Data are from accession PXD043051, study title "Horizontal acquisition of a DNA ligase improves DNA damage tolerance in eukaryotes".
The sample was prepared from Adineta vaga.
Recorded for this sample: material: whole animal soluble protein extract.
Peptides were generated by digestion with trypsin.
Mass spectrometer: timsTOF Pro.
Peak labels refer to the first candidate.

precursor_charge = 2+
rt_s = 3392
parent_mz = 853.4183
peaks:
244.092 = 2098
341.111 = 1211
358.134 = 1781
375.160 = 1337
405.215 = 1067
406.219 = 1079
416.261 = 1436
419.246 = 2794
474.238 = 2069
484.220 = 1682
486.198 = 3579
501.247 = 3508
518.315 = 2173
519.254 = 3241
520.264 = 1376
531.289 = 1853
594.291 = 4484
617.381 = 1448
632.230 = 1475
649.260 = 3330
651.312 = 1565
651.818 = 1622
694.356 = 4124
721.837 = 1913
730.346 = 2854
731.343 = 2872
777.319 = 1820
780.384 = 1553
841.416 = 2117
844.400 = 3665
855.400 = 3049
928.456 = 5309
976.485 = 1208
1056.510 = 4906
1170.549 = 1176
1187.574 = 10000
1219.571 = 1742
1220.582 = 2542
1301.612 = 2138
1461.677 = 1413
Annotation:
419.246 y(3) +LMR
518.315 y(4) +V
617.381 y(5) +V
976.485 y(8) +DDE
1187.574 y(10) +PN
594.291 y(10)^2
1301.612 y(11) +N
651.312 y(11)^2
405.215 b(4)
519.254 b(5) +N
730.346 b(7) +PN
1170.549 y(10)-NH3
721.837 y(13)-NH3^2
501.247 b(5)-H2O
844.400 precursor-H2O^2
651.818 y(11)^2 isotope
Peptide call: FVGTNPNDDEVVLMR - very likely
Backbone bonds with an ion: 6 of 14
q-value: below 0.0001
Neutral mass: 1704.822 Da
Order not shown by the fragments: F1-T4, P6-N7, D8-E10, L13-R15